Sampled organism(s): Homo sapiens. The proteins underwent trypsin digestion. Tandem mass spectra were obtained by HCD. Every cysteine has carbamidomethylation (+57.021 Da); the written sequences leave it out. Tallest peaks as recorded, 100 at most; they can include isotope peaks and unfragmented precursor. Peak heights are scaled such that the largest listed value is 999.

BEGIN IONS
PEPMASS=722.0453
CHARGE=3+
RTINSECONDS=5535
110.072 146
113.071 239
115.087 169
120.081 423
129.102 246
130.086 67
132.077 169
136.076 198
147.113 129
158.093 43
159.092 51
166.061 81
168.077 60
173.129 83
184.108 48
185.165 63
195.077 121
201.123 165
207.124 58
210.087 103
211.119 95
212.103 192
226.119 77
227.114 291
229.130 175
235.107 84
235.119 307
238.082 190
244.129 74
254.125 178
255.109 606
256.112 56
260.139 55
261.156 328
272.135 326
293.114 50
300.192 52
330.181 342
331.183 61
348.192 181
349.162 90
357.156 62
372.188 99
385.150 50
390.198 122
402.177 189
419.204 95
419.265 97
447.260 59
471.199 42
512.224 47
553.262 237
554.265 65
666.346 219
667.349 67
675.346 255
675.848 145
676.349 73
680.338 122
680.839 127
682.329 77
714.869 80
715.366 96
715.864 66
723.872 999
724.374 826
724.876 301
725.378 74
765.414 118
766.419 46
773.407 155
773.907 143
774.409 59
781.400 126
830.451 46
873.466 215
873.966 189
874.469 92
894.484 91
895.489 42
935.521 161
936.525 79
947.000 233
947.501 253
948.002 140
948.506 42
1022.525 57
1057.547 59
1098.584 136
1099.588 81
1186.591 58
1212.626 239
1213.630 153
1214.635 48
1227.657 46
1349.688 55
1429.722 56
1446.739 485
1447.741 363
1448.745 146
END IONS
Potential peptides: {"NR(+0.98)FSLVPHNYGLVLYENK": "99%"}
PTMs: citrullination on R2
Chemical formula: C100H150N26O28
Calculated monoisotopic mass: 2163.1113 Da
Precursor mass error: +1.3 ppm
Intensity explained: 79%
Bond coverage: 14 of 17
Species: Homo sapiens
Order not shown by the fragments: N1-R2, S4-L5, G11-L12
Matched peaks: 147.11 [y1]; 261.16 [y2]; 390.20 [y3]; 553.26 [y4]; 666.35 [y5]; 765.41 [y6]; 935.52 [y8]; 1098.58 [y9]; 1212.63 [y10]; 1349.69 [y11]; 675.35 [y11(2+)]; 1446.74 [y12]; 723.87 [y12(2+)]; 773.41 [y13(2+)]; 873.47 [y15(2+)]; 947.00 [y16(2+)]; 272.14 [b2]; 419.20 [b3]; 129.10 [y1-H2O]; 130.09 [y1-NH3]; 244.13 [y2-NH3]; 372.19 [y3-H2O]; 1429.72 [y12-NH3]; 714.87 [y12-H2O(2+)]; 715.37 [y12-NH3(2+)]; 254.13 [b2-H2O]; 255.11 [b2-NH3]; 402.18 [b3-NH3]; 173.13 [int SL-CO]; 201.12 [int SL]; 207.12 [int PH-CO]; 235.11 [int FS]; 235.12 [int PH]; 293.11 [int YE]; 300.19 [int SLV]; 330.18 [int FSL-H2O]; 348.19 [int FSL]; 349.16 [int PHN]; 447.26 [int FSLV]; 512.22 [int PHNY]; 682.33 [int PHNYGL]; 110.07 [imm. H]; 120.08 [imm. F]; 136.08 [imm. Y]; 256.11 [b2-NH3 M+1]; 331.18 [int FSL-H2O M+1]; 554.27 [y4 M+1]; 667.35 [y5 M+1]; 675.85 [y11(2+) M+1]; 676.35 [y11(2+) M+2]; 715.86 [y12-NH3(2+) M+1]; 724.37 [y12(2+) M+1]; 724.88 [y12(2+) M+2]; 725.38 [y12(2+) M+3]; 766.42 [y6 M+1]; 773.91 [y13(2+) M+1]; 774.41 [y13(2+) M+2]; 873.97 [y15(2+) M+1]; 874.47 [y15(2+) M+2]; 936.53 [y8 M+1]; 947.50 [y16(2+) M+1]; 948.00 [y16(2+) M+2]; 948.51 [y16(2+) M+3]; 1099.59 [y9 M+1]; 1213.63 [y10 M+1]; 1214.64 [y10 M+2]; 1447.74 [y12 M+1]; 1448.75 [y12 M+2]